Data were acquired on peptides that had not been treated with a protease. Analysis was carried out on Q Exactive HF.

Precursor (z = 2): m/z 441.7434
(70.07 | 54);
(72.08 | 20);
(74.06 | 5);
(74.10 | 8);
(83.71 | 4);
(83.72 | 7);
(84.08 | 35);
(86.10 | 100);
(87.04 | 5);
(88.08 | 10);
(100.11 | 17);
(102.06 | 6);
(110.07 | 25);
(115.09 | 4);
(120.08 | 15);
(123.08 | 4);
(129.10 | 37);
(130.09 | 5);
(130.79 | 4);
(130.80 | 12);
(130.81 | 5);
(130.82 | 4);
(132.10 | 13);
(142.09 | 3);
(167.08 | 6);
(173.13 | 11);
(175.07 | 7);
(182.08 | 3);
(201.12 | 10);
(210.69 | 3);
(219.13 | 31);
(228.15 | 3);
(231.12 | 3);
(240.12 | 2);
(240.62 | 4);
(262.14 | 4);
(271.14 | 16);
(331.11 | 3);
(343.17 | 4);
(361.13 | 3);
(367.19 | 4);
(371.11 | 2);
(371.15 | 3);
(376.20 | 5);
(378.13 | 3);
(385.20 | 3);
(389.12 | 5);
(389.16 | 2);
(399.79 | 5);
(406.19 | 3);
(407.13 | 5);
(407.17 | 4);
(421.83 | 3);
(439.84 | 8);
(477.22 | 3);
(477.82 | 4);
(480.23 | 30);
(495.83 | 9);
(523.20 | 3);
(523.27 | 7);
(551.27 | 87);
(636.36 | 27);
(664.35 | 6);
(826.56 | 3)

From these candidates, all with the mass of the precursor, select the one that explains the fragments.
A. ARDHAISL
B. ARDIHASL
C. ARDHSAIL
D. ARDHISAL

Candidate A: ARDHAISL.

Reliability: 99%
Labelled peaks:
ion	m/z
y1+	132.10
y2+	219.13
b2+	228.15
b3+	343.17
b4+	480.23
b4++	240.62
b5+	551.27
b6+	664.35
b7++	376.20
y2-H2O+	201.12
b7-H2O++	367.19
a5+	523.27
a6+	636.36
L/I immonium	86.10
H immonium	110.07